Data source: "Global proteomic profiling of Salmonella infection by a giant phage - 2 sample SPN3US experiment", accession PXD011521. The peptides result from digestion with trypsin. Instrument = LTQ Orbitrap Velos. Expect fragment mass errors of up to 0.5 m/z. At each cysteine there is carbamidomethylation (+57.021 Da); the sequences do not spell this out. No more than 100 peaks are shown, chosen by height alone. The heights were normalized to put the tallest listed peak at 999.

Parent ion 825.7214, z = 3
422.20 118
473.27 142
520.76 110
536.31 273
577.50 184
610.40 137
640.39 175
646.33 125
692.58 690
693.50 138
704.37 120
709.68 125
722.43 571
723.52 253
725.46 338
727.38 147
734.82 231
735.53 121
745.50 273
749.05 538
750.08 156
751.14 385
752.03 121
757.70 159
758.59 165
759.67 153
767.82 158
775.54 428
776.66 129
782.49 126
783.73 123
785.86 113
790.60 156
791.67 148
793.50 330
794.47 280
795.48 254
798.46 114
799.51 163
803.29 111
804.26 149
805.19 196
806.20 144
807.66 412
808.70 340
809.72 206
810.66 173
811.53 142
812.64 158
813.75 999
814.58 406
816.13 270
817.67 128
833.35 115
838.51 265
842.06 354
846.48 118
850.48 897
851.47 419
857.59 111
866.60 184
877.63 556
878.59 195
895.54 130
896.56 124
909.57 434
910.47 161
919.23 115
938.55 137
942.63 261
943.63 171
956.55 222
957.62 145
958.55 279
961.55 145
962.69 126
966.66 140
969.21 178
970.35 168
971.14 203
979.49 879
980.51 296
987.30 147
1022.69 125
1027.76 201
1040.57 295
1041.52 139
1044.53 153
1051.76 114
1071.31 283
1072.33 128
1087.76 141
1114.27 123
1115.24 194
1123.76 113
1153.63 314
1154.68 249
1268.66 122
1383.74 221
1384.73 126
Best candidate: [Delta:H(2)C(2)]-FGASISGSHVAIDDIEGAWNSSTK (0.65); or something else (0.35)
Observed mass: 2474.142 Da
Peak annotations: 813.75 b16++ | 850.48 y8 | 979.49 y9 | 692.58 b14++ | 722.43 y6 | 877.63 b18++ | 749.05 b15++ | 851.47 y8 isotope | 842.06 b17++ | 725.46 y21+++ | 793.50 y7 | 1153.63 b12 | 980.51 y9 isotope | 1040.57 b11 | 1071.31 b21++ | 536.31 y5 | 723.52 y6 isotope | 1154.68 b12 isotope | 1383.74 b14 | 1027.76 b20++ | 577.50 b12++ | 1087.76 y21++ | 1041.52 b11 isotope | 1384.73 b14 isotope | 646.33 b7 | 1268.66 b13 | 704.37 y6-H2O | 422.20 y4